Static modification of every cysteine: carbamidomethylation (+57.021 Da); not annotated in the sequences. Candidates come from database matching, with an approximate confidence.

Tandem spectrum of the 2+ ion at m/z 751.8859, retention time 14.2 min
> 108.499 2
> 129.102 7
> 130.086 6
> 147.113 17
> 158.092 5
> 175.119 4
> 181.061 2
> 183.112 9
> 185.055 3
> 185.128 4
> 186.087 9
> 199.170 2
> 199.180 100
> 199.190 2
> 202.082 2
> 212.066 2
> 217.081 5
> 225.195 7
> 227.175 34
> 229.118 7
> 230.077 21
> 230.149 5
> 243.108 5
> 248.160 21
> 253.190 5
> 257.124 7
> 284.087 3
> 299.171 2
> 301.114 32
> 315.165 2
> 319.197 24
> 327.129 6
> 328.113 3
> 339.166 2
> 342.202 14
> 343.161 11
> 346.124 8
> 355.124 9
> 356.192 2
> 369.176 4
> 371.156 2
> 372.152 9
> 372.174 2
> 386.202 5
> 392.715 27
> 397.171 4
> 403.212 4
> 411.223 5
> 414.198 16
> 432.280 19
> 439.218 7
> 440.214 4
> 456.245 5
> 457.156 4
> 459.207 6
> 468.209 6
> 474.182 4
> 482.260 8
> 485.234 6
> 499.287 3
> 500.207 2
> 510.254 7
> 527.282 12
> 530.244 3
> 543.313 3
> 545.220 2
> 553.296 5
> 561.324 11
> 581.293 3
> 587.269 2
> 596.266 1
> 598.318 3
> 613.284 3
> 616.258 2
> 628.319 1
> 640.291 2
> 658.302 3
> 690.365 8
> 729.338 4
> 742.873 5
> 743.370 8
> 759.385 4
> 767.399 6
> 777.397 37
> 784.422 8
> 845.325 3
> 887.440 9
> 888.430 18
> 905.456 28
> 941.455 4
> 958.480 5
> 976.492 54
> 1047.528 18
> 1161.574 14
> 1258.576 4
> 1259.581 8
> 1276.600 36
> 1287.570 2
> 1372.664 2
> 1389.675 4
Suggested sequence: no peptide assigned

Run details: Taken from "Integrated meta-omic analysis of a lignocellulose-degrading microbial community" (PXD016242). Experimental condition: organism: SEM1b microbial consortium (Ruminiclostridium thermocellum, Coprothermobacter proteolyticus, Methanothermobacter thermautotrophicus and others); material: cells from culture; medium: spruce cellulose medium; time: 18 h. Enzyme used for proteolysis: trypsin. Instrument: Q Exactive; fragmentation: HCD.